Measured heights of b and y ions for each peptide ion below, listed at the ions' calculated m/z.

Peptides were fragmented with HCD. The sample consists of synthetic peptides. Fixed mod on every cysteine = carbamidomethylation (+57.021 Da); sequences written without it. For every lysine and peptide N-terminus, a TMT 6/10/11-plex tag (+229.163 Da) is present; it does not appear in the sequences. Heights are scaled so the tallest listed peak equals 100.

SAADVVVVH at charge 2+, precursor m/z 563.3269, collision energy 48
156.0768 ... 36 "y1"
255.1452 ... 3 "y2"
317.2022 ... 4 "b1"
388.2393 ... 5 "b2"
459.2765 ... 6 "b3"
574.3034 ... 100 "b4"
673.3718 ... 31 "b5"
772.4402 ... 9 "b6"

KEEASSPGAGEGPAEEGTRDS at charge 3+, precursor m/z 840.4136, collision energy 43
221.0768 ... 2 "y2"
294.2177 ... 8 "b1^2"
358.7390 ... 30 "b2^2"
377.1779 ... 8 "y3"
423.2603 ... 100 "b3^2"
458.7788 ... 59 "b4^2"
478.2256 ... 6 "y4"
481.2147 ... 8 "y9^2"
502.2949 ... 82 "b5^2"
535.2471 ... 70 "y5"
545.8109 ... 76 "b6^2"
587.4281 ... 27 "b1"
594.3373 ... 5 "b7^2"
622.8480 ... 80 "b8^2"
658.3665 ... 29 "b9^2"
664.2897 ... 56 "y6"
686.8773 ... 26 "b10^2"
715.3131 ... 6 "y15^2"
716.4707 ... 20 "b2"
751.3986 ... 13 "b11^2"
779.9093 ... 17 "b12^2"
793.3323 ... 24 "y7"
828.4357 ... 3 "b13^2"
845.5133 ... 31 "b3"
864.3694 ... 26 "y8"
916.5504 ... 30 "b4"
961.4221 ... 37 "y9"
1003.5825 ... 28 "b5"
1018.4436 ... 74 "y10"
1090.6145 ... 27 "b6"
1147.4862 ... 11 "y11"
1204.5077 ... 34 "y12"
1244.6887 ... 4 "b8"
1275.5448 ... 16 "y13"
1332.5663 ... 27 "y14"
1429.6190 ... 24 "y15"
1516.6510 ... 4 "y16"
1603.6831 ... 3 "y17"
1674.7202 ... 4 "y18"

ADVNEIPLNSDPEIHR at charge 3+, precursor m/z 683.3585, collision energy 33
175.1190 ... 10 "y1"
301.2073 ... 2 "b1"
312.1779 ... 4 "y2"
326.1823 ... 6 "y5^2"
416.2343 ... 13 "b2"
425.2619 ... 5 "y3"
484.2332 ... 1 "y8^2"
515.3027 ... 15 "b3"
540.7753 ... 1 "y9^2"
554.3045 ... 2 "y4"
589.3016 ... 17 "y10^2"
629.3456 ... 32 "b4"
645.8437 ... 1 "y11^2"
651.3573 ... 72 "y5"
758.3882 ... 100 "b5"
766.3842 ... 4 "y6"
767.3864 ... 1 "y13^2"
853.4163 ... 7 "y7"
871.4723 ... 32 "b6"
967.4592 ... 18 "y8"
1080.5432 ... 6 "y9"
1177.5961 ... 38 "y10"

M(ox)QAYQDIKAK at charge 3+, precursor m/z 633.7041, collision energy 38
376.2757 ... 13 "y1"
377.2056 ... 4 "b1"
402.7890 ... 8 "y3^2"
447.3128 ... 16 "y2"
459.3311 ... 100 "y4^2"
505.2642 ... 3 "b2"
516.8445 ... 6 "y5^2"
576.3013 ... 3 "b3"
580.8738 ... 5 "y6^2"
662.4055 ... 8 "y7^2"
697.9240 ... 11 "y8^2"
726.8997 ... 2 "b8^2"
761.9533 ... 12 "y9^2"
804.5707 ... 4 "y3"
917.6548 ... 2 "y4"
982.4501 ... 3 "b6"
1032.6818 ... 2 "y5"
1160.7404 ... 2 "y6"
1323.8037 ... 1 "y7"